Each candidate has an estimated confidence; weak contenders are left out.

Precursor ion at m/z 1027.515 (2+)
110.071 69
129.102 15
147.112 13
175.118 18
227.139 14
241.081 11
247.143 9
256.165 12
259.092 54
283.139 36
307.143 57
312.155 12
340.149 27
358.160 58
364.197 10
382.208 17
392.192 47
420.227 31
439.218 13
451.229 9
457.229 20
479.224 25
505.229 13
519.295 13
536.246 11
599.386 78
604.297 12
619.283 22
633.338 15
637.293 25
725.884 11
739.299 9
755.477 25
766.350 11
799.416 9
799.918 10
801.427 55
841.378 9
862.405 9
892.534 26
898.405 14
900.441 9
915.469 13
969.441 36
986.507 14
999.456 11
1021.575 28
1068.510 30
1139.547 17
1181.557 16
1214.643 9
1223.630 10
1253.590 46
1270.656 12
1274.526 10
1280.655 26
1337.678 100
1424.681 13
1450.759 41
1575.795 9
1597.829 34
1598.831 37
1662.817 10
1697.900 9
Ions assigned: 110.07 is immonium H; 129.10 is y1-H2O; 147.11 is y1; 227.14 is a2; 283.14 is ANP internal; 307.14 is y2; 364.20 is a3; 382.21 is VANP internal; 392.19 is b3; 420.23 is y3; 451.23 is a4; 479.22 is b4; 519.30 is y4; 536.25 is b5; 619.28 is b6-H2O; 633.34 is y5; 637.29 is b6; 766.35 is b7-H2O; 801.43 is y7; 841.38 is b8; 898.41 is b9; 900.44 is y18^2; 915.47 is y8; 969.44 is b10; 986.51 is y9; 1068.51 is b11; 1139.55 is b12; 1253.59 is b13; 1270.66 is y13; 1575.80 is y16; 1662.82 is y17
Match: [+26.0157]-DLHSGTFGGAVANPANVLC[+57.0215]K
Match confidence: 60%
Neutral mass: 2053.015 Da

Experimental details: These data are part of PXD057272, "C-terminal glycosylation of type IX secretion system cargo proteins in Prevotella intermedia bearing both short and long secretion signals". Material from Prevotella intermedia ATCC 25611 = DSM 20706 was analysed. Sample details: strain: ATCC 25611; medium: brain-heart infusion and tryptic soy broth with hemin, vitamin K and cysteine; time: 24 h growth. Digestion protease: trypsin. Tandem mass spectra were obtained on Orbitrap Fusion Lumos.